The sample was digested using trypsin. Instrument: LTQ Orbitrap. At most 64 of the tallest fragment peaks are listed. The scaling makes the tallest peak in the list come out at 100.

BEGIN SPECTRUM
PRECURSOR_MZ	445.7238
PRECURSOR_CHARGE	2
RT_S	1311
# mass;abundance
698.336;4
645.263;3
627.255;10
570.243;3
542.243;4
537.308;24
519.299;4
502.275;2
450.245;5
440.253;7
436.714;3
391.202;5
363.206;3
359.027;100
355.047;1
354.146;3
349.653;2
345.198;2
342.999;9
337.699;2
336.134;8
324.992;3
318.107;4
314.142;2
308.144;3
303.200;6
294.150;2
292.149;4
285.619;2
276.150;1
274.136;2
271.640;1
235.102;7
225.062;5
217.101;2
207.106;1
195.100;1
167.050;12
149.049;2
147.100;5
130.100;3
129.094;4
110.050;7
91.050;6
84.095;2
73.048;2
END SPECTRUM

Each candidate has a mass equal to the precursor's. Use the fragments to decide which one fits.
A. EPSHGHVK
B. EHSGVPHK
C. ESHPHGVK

The answer is ESHPHGVK, option C. b and y ions matched to peaks: 2 for A, 2 for B and 5 for C.

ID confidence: 0.95
Peak assignments: 285.62 (b5-H2O^2), 294.15 (int HGV), 303.20 (y3), 336.13 (b3-H2O), 354.15 (b3), 391.20 (int PHGV), 436.71 (p-H2O^2), 440.25 (y4), 537.31 (y5), 570.24 (b5-H2O), 627.26 (b6-H2O), 645.26 (b6)